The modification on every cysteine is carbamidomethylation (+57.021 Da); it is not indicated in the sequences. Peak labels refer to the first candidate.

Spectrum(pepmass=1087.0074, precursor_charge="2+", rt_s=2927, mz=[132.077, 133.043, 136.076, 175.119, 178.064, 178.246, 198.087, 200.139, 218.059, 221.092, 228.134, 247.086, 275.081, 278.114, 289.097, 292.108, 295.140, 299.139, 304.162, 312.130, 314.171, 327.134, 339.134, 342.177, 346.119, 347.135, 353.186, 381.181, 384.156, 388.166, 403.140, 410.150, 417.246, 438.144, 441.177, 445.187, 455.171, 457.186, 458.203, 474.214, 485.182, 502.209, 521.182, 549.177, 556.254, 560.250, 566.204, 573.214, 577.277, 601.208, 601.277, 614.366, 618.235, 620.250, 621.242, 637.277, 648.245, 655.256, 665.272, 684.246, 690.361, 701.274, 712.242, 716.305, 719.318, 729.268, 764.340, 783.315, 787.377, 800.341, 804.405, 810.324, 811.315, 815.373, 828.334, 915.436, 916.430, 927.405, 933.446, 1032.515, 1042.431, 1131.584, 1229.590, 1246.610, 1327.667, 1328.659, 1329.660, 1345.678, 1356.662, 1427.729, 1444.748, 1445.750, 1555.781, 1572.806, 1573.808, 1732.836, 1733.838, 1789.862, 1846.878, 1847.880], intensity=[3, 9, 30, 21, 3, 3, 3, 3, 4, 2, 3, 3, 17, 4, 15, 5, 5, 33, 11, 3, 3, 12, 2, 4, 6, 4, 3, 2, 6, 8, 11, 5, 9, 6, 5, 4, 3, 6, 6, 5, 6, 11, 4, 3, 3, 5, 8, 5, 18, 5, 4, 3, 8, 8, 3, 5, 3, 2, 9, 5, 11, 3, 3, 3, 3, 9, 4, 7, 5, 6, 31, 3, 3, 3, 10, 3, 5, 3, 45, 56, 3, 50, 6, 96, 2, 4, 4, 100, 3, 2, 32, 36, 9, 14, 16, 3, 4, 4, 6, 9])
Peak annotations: {"175.119": "y1 +R", "304.162": "y2 +E", "417.246": "y3 +I", "577.277": "y4 +C", "690.361": "y5 +L", "804.405": "y6 +N", "933.446": "y7 +E", "1032.515": "y8 +V", "1131.584": "y9 +V", "1246.610": "y10 +D", "1345.678": "y11 +V", "1444.748": "y12 +V", "1572.806": "y13 +Q", "1732.836": "y14 +C", "1789.862": "y15 +G", "1846.878": "y16 +G", "327.134": "b2 +YY", "384.156": "b3 +G", "441.177": "b4 +G", "601.208": "b5 +C", "729.268": "b6 +Q", "828.334": "b7 +V", "927.405": "b8 +V", "1042.431": "b9 +D", "560.250": "y4-NH3", "787.377": "y6-NH3", "915.436": "y7-H2O", "1229.590": "y10-NH3", "1327.667": "y11-H2O", "1328.659": "y11-NH3", "1427.729": "y12-NH3", "1555.781": "y13-NH3", "712.242": "b6-NH3", "810.324": "b7-H2O", "811.315": "b7-NH3", "299.139": "a2", "573.214": "a5", "701.274": "a6", "800.341": "a7", "200.139": "int. QV-CO", "218.059": "int. GC", "221.092": "int. YG", "228.134": "int. QV", "275.081": "int. GGC", "278.114": "int. YGG", "289.097": "int. CQ", "314.171": "int. VVD", "346.119": "int. GCQ", "388.166": "int. CQV", "403.140": "int. GGCQ", "438.144": "int. YGGC", "445.187": "int. GCQV", "133.043": "Imm-C(cam)", "136.076": "Imm-Y", "1329.660": "y11-NH3 isotope", "1445.750": "y12 isotope", "1573.808": "y13 isotope", "1733.838": "y14 isotope", "1847.880": "y16 isotope"}
Suggested sequence: YYGGCQVVDVVENLCIER
How sure: 0.99
Other possibilities: none close
Modifications: only the fixed ones | Elemental formula: C93H145N25O31S2 | Monoisotopic mass: 2171.9980 Da | Error: +1.0 ppm | Backbone bonds with an ion: 16 of 17 | Protein match: Serine hydroxymethyltransferase (glyA, A0A2G8I1R4) | Position in protein: 56-73 | Species: Prevotella intermedia | Residues the ladder does not order: none

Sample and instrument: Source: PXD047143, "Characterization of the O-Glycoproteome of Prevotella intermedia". Sample origin: Prevotella intermedia ATCC 25611 = DSM 20706. The sample: strain: ATCC 25611. Proteolytic enzyme: trypsin. The spectra were recorded on Orbitrap Fusion Lumos.